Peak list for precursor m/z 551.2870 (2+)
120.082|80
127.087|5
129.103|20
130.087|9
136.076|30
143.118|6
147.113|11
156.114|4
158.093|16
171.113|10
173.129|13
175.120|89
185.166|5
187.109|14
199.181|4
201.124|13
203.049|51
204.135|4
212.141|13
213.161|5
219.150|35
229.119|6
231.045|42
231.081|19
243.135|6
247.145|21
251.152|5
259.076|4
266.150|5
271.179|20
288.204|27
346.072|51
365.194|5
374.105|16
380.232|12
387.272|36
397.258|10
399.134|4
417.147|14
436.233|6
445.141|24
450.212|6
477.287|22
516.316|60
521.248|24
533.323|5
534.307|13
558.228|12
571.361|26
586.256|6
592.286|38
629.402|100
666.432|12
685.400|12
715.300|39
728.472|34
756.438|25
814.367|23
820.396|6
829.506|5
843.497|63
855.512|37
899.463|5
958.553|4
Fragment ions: 158.09 = y1-NH3, 175.12 = y1, 185.17 = int(VL-CO), 201.12 = int(EV-CO), 213.16 = int(VL), 229.12 = int(EV), 231.08 = a2, 243.14 = int(LE), 259.08 = b2, 271.18 = y2-NH3, 288.20 = y2, 374.11 = b3, 387.27 = y3, 516.32 = y4, 586.26 = b5, 629.40 = y5, 715.30 = b6, 728.47 = y6, 814.37 = b7, 843.50 = y7
Top candidate: M(ox)E(-h2o)DVLEVLR (confidence 90%)
Molecular formula: C47H80N12O16S
Calculated mass: 1100.5536 Da
Precursor mass error: +5.3 ppm
Share of listed intensity explained: 43%
Backbone bonds with an ion: 7 of 8
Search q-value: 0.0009
Observed mass: 1100.559 Da

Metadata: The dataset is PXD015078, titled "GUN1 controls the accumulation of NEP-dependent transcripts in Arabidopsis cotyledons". organism=Arabidopsis thaliana. Conditions of this sample: strain: Col-0; genotype: wild type; material: seedlings (cotyledons); treatment: none (no lincomycin); time: 6 days after sowing; extract: soluble protein fraction. The protein sample was treated with trypsin for digestion. For these measurements the instrument was Q Exactive.